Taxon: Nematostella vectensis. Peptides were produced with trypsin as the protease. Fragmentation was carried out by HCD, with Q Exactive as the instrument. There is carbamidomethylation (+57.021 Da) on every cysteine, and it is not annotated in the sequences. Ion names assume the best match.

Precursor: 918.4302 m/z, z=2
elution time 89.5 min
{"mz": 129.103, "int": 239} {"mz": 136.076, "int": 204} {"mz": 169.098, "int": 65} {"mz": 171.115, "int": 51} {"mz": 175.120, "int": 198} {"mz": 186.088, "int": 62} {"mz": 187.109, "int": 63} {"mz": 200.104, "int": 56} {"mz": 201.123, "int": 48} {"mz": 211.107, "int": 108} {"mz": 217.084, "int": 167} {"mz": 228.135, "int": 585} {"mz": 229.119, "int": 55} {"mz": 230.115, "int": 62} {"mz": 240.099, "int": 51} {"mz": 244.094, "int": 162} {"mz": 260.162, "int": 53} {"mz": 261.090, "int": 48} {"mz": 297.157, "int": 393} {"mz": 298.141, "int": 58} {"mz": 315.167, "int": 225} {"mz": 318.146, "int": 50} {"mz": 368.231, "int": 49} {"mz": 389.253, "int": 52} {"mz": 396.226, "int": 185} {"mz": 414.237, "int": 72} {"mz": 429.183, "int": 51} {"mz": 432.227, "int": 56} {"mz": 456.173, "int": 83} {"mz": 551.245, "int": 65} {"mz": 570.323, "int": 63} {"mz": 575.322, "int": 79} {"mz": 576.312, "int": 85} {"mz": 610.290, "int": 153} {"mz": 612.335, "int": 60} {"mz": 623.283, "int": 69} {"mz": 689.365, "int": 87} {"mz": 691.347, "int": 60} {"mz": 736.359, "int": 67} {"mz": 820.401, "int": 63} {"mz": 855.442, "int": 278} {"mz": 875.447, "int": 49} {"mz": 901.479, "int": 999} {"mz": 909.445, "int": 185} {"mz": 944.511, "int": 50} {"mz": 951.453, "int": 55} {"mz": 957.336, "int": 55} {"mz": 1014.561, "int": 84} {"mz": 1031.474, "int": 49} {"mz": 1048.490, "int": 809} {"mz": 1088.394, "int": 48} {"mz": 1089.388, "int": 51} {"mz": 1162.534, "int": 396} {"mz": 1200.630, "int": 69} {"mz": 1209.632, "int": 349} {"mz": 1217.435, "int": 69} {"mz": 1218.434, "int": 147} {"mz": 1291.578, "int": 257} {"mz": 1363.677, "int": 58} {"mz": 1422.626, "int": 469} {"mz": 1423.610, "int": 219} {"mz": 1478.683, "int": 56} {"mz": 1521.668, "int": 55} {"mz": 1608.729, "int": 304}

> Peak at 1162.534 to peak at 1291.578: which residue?
Difference 129.044, in line with glutamate (E) (residue mass 129.043).

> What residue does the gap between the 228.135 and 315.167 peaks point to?
Gap of 87.032 observed, consistent with residue mass 87.032 for serine (S).

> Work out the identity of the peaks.
y1 +R 175.120 | y3 +TI 389.253 | y5 +GE 575.322 | y6 +N 689.365 | y7 +M 820.401 | y8 +M 951.453 | y9 +P 1048.490 | y10 +N 1162.534 | y11 +E 1291.578 | y12 +M 1422.626 | y13 +V 1521.668 | y14 +S 1608.729 | b2 +VQ 228.135 | b3 +S 315.167 | b4 +V 414.237 | y9-17 1031.474 | b2-17 211.107 | b3-18 297.157 | b3-17 298.141 | b4-18 396.226 | internal SV-18 169.098 | internal SV 187.109 | internal EN 244.094 | internal ME 261.090

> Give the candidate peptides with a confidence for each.
VQSVMENPMMNGETIR
Certainty: 0.99